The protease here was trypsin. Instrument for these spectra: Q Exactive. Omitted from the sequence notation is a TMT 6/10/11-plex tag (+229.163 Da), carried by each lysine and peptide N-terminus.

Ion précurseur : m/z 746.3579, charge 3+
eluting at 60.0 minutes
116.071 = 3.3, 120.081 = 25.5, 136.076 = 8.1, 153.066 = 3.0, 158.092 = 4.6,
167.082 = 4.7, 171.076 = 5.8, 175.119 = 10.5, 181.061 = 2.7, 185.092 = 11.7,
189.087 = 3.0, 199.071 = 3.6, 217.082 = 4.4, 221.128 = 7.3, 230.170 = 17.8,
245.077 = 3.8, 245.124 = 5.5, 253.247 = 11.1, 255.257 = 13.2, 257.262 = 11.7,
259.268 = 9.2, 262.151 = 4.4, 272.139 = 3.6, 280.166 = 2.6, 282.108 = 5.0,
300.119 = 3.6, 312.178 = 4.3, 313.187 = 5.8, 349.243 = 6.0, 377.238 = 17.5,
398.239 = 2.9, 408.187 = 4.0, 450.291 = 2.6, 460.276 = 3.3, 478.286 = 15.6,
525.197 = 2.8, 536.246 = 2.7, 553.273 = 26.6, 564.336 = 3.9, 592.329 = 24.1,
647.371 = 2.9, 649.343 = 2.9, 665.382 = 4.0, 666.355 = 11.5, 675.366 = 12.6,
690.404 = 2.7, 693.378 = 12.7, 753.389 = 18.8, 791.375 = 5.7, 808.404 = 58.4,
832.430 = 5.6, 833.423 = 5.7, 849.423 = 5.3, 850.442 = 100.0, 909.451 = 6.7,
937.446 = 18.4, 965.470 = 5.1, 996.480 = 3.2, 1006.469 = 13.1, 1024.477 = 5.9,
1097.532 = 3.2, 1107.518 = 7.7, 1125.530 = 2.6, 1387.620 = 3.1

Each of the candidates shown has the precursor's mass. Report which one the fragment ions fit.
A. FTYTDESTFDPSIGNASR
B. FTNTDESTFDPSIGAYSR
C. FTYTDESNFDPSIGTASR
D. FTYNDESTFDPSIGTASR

(B)
The b and y ion matches total 4 for A, 16 for B, 4 for C and 4 for D.

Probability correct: 99%
Ion assignments:
850.44  y8
808.40  b5
553.27  y5
120.08  immonium F
592.33  b3
753.39  y7
937.45  b6
230.17  whole tag
377.24  b1
478.29  b2
1006.47  b7-H2O
693.38  b4
675.37  b4-H2O
185.09  PS internal
666.36  y6
175.12  y1
136.08  immonium Y
1107.52  b8-H2O
909.45  a6
349.24  a1
1024.48  b7
171.08  ST-H2O internal
791.38  b5-NH3
833.42  y8-NH3
832.43  y8-H2O
245.12  y2-NH3
965.47  y9
282.11  DPS-H2O internal
167.08  PS-H2O internal
158.09  y1-NH3
262.15  y2
217.08  TD internal
665.38  a4
408.19  y3-NH3
564.34  a3
245.08  DE internal
199.07  TD-H2O internal
300.12  DPS internal
460.28  b2-H2O
1097.53  a8
996.48  a7
1387.62  b10
189.09  ST internal
536.25  y5-NH3
1125.53  b8
450.29  a2